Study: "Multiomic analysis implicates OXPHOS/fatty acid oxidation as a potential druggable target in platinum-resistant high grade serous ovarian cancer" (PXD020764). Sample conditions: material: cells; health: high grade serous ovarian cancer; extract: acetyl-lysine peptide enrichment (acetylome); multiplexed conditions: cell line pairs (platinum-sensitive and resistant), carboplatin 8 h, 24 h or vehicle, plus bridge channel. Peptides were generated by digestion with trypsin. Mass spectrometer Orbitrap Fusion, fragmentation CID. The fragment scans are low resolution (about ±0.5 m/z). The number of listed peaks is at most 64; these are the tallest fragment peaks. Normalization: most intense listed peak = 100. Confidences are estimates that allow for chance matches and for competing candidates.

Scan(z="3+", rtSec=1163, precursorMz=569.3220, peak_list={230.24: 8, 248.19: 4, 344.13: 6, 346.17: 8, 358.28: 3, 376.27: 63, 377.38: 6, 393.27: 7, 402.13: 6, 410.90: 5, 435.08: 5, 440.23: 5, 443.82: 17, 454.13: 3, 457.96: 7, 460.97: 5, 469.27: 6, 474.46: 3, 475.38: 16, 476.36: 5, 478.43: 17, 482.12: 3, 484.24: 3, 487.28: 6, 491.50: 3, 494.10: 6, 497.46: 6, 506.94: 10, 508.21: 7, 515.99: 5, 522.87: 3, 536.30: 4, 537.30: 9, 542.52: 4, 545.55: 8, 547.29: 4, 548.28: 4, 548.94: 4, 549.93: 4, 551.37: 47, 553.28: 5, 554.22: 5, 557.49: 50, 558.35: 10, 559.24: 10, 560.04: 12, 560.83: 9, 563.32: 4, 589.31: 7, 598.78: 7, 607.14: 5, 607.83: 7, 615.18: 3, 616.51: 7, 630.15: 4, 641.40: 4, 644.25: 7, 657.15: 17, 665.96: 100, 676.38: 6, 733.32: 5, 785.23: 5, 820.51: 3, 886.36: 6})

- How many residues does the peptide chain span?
  Residue count: 12.

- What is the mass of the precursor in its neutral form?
  M = (m/z − 1.00728) × 3 = 1704.944 Da.

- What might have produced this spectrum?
  1. [TMT6plex]-ANAEK[Acetyl]TSGSNVK[TMT6plex] | 99%

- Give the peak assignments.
  376.27: y(1)+
475.38: y(2)+
589.31: y(3)+
676.38: y(4)+
733.32: y(5)+
820.51: y(6)+
615.18: b(4)+
886.36: b(6)+
443.82: b(6)++
665.96: b(11)++
537.30: y(8)-H2O++
478.43: b(7)-H2O++
506.94: b(8)-H2O++
377.38: y(1)+ 13C
476.36: y(2)+ 13C